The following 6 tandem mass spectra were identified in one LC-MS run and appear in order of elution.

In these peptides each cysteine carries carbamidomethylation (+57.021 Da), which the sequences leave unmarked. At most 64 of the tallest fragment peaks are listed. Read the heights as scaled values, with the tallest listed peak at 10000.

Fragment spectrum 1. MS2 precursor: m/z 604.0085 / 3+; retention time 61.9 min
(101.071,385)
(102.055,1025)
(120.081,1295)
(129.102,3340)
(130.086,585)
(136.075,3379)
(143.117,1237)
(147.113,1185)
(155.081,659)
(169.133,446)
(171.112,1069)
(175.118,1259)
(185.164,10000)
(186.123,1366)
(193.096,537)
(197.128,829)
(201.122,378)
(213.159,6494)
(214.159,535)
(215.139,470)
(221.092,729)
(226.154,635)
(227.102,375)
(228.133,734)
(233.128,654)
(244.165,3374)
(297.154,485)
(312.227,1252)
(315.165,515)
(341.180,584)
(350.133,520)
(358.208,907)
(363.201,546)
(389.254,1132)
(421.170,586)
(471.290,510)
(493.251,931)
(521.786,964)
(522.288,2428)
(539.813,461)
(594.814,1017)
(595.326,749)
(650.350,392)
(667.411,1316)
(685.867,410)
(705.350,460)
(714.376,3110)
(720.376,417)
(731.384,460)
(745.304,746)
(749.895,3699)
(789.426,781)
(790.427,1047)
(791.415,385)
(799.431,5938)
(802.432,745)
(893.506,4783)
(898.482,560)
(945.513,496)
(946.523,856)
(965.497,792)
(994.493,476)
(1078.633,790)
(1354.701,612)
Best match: VIVAGYEGKPEPVLNPK
Reliability: 99%
Fragment matches: 185.164 a2; 213.159 b2; 799.431 y15^2; 893.506 y8; 749.895 y14^2; 136.075 imm(Y); 244.165 y2; 129.102 y1-H2O; 714.376 y13^2; 186.123 GK internal; 667.411 y6; 312.227 b3; 143.117 VA-CO internal; 147.113 y1; 171.112 VA internal; 790.427 y15-H2O^2; 102.055 imm(E); 358.208 y3; 197.128 PV internal; 595.326 y11-H2O^2; 228.133 LN internal; 221.092 GY internal; 226.154 y2-H2O; 421.170 AGYE internal; 130.086 y1-NH3; 341.180 y3-NH3; 193.096 GY-CO internal; 350.133 GYE internal; 315.165 EGK internal; 471.290 y4; 297.154 EGK-H2O internal; 539.813 y10^2; 169.133 PV-CO internal; 685.867 y12^2; 650.350 PEPVLN internal; 227.102 PE internal

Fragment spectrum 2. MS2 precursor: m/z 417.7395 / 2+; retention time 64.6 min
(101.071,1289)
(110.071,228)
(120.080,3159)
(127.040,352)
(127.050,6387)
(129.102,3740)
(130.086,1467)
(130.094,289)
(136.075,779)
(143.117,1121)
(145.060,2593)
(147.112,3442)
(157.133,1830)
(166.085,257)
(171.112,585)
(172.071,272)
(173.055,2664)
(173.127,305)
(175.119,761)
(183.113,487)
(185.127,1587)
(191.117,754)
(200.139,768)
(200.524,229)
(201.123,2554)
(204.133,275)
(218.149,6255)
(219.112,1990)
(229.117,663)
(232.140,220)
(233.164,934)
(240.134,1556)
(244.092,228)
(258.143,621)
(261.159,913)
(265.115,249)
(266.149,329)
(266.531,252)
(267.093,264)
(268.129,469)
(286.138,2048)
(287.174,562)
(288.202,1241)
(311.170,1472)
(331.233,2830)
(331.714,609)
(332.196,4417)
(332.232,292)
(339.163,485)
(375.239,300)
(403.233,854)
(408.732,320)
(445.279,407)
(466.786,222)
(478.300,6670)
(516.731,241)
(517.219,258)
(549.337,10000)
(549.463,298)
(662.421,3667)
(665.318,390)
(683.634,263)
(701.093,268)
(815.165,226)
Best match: GDLAFLAK
Reliability: 99%
Fragment matches: 549.337 y5; 478.300 y4; 218.149 y2; 332.196 LAF internal; 129.102 y1-H2O; 662.421 y6; 147.112 y1; 120.080 imm(F); 331.233 y3; 173.055 b2; 145.060 a2; 201.123 y2-NH3; 286.138 b3; 219.112 AF internal; 157.133 LA-CO internal; 185.127 LA internal; 130.086 y1-NH3; 233.164 FL-CO internal; 261.159 FL internal; 403.233 AFLA internal; 200.139 y2-H2O; 191.117 AF-CO internal; 229.117 DL internal; 258.143 a3; 331.714 y6^2; 339.163 b4-H2O; 268.129 b3-H2O; 445.279 LAFL internal; 408.732 prec-H2O^2

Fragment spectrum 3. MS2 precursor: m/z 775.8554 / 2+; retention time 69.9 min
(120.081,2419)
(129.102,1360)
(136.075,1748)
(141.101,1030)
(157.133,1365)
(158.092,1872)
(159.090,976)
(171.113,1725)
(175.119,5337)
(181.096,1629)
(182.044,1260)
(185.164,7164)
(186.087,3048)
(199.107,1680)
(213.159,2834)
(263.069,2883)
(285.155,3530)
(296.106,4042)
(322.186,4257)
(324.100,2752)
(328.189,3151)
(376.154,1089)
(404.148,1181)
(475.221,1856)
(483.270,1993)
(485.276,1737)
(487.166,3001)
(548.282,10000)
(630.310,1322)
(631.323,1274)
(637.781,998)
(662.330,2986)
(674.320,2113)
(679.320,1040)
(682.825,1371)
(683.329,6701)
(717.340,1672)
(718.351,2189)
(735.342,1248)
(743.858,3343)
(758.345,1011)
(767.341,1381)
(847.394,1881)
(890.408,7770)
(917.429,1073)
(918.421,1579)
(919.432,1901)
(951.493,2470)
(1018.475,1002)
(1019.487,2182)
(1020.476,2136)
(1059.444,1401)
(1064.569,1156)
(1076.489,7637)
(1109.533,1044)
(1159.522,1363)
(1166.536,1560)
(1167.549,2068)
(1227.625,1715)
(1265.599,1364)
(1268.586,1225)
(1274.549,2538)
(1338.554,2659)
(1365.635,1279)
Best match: VLDM[+15.9949]WNNNPEFR
Reliability: 99%
Fragment matches: 548.282 y4; 890.408 y7; 1076.489 y8; 185.164 a2; 175.119 y1; 322.186 y2; 743.858 prec-CH4SO^2; 328.189 b3; 662.330 y5; 263.069 DM[+15.9949] internal; 213.159 b2; 1338.554 y10; 1274.549 y10-CH4SO; 120.081 imm(F); 158.092 y1-NH3; 475.221 b4; 767.341 prec-NH3^2; 1159.522 y9-CH4SO; 376.154 LDM[+15.9949] internal; 159.090 imm(W)

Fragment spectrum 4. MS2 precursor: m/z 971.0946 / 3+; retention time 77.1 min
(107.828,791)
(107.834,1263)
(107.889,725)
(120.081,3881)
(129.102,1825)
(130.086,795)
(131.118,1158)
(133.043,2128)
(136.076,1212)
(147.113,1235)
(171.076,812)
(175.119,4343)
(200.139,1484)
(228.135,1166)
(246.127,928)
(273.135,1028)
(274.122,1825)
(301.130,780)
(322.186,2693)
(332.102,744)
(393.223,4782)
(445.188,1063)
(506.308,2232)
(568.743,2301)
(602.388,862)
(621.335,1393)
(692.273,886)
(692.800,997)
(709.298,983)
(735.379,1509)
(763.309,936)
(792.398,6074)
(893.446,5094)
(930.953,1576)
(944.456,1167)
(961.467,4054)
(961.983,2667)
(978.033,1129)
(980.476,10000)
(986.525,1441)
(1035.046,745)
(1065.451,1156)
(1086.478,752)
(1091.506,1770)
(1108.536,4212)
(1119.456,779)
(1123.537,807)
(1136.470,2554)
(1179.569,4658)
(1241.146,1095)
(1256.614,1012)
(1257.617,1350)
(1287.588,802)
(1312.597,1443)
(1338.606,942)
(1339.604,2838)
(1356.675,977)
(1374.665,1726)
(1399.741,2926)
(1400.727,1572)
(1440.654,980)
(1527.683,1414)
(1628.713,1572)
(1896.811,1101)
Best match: LCGNTYANGNAFTSTCAQSTGNDIAFR
Reliability: 99%
Fragment matches: 980.476 y9; 792.398 y7; 893.446 y8; 393.223 y3; 1179.569 y11; 175.119 y1; 1108.536 y10; 120.081 imm(F); 1339.604 y12; 322.186 y2; 1136.470 b11; 506.308 y4; 133.043 imm(C(cam)); 274.122 b2; 1091.506 y10-NH3; 1628.713 y15; 735.379 y6; 1527.683 y14; 621.335 y5; 136.076 imm(Y); 1065.451 b10; 445.188 b4; 709.298 b6; 1440.654 y13; 763.309 b7-NH3; 246.127 a2; 692.273 b6-NH3; 1119.456 b11-NH3; 332.102 CGN internal

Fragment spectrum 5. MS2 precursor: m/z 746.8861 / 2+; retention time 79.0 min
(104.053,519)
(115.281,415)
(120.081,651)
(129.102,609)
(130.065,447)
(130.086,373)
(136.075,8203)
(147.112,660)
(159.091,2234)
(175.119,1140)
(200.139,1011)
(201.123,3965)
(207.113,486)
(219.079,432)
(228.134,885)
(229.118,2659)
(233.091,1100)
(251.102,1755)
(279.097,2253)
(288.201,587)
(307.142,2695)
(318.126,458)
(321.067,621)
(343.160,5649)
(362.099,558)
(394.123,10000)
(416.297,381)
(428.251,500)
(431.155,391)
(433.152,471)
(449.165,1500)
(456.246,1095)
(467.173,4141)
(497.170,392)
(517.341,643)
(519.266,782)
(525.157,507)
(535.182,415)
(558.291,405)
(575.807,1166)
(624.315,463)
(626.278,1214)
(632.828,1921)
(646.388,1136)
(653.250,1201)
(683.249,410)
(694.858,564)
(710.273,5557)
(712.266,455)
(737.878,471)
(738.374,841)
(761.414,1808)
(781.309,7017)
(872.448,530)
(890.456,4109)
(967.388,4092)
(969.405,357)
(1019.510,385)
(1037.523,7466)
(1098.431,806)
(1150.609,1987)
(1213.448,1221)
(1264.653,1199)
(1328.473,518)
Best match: DLNLFEDETKLR
Reliability: 99%
Fragment matches: 1037.523 y8; 343.160 b3; 890.456 y7; 201.123 a2; 229.118 b2; 1150.609 y9; 632.828 y10^2; 761.414 y6; 1264.653 y10; 575.807 y9^2; 175.119 y1; 646.388 y5; 456.246 b4; 738.374 prec-NH3^2; 519.266 y8^2; 120.081 imm(F); 517.341 y4; 288.201 y2; 872.448 y7-H2O; 428.251 a4; 737.878 prec-H2O^2; 624.315 y10-NH3^2; 1019.510 y8-H2O; 416.297 y3
Likely co-fragmented peptide: YDDMWAGWCCK (2+), giving 147.112 y1; 279.097 b2; 307.142 y2; 394.123 b3; 467.173 y3; 653.250 y4; 710.273 y5; 781.309 y6; 967.388 y7; 1098.431 y8; 1213.448 y9

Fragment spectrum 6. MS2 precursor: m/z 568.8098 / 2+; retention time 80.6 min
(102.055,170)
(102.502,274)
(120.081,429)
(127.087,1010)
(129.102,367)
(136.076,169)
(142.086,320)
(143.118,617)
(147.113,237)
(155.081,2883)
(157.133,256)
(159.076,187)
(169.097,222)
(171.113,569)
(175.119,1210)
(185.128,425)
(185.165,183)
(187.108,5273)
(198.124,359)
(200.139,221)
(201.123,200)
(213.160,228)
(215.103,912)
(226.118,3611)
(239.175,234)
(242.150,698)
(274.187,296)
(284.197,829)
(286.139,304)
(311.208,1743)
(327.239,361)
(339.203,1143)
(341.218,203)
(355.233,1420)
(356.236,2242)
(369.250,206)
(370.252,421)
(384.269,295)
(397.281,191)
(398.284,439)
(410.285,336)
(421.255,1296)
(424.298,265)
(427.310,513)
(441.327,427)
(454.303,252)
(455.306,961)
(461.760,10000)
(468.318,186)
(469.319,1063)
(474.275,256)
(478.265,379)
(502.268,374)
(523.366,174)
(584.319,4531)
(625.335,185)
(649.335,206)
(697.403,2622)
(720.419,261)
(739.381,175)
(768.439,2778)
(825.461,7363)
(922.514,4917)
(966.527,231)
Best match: DVPGAIYFVR
Reliability: 99%
Fragment matches: 461.760 y8^2; 825.461 y7; 187.108 a2; 922.514 y8; 584.319 y4; 226.118 PGA internal; 155.081 PG internal; 768.439 y6; 697.403 y5; 421.255 y3; 175.119 y1; 339.203 PGAI internal; 127.087 PG-CO internal; 215.103 b2; 242.150 GAI internal; 120.081 imm(F); 185.128 AI internal; 502.268 PGAIY internal; 274.187 y2; 157.133 AI-CO internal; 649.335 PGAIYF internal; 136.076 imm(Y)

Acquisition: organism=Marchantia polymorpha. The study compares Marchantia polymorpha knock-down mutants of the FERONIA homolog (Mpfer-1) and the MARIS homolog (Mpmri-1) with wild-type Tak-1 and Tak-2 by transcriptomics and proteomics. It asks how these cell wall integrity components regulate defense and abscisic acid responses. Sample conditions: run type: fraction series; material: thallus with rhizoids; pooled conditions: Tak-1, Tak-2, Mpfer-1, Mpmri-1; extract: strong cation exchange fractionation; fraction: SCX fraction 7. Protease: trypsin. Spectra from Q Exactive Plus, fragmentation method HCD.